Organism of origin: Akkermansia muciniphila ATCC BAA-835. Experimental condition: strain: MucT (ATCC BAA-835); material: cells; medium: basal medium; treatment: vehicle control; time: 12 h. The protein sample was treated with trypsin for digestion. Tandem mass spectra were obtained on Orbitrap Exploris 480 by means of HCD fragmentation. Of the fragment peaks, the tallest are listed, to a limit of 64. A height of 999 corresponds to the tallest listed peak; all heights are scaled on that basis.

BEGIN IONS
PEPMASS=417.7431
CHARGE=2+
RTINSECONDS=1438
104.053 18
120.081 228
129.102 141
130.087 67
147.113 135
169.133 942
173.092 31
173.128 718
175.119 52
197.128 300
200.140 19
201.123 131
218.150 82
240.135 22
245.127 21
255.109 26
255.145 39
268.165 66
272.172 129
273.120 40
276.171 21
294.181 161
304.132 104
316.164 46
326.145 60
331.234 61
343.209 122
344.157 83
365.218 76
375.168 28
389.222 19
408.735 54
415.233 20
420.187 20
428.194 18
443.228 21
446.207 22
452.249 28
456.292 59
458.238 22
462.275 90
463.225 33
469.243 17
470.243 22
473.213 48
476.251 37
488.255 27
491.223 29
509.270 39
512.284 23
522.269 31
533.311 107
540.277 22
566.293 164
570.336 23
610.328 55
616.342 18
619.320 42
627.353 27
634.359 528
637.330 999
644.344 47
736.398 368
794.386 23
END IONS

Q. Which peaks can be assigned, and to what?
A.
M immonium	104.053
y1-18	129.102
y1-17	130.087
y1	147.113
a2	173.128
y2-18	200.140
b2	201.123
y2	218.150
TAM internal	304.132
y3	331.234
y7-18(2+)	365.218
precursor-18(2+)	408.735
y4	462.275
y5	533.311
y6	634.359

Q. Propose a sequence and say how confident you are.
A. SLTAMLAK (prob. 99%)
Another precursor seems to contribute: KYPSFGNLAPR (3+, m/z 417.23): y1 175.119, y2 272.172, y3 343.209, y4 456.292, b4 476.251, y5 570.336, y6 627.353, b7 794.386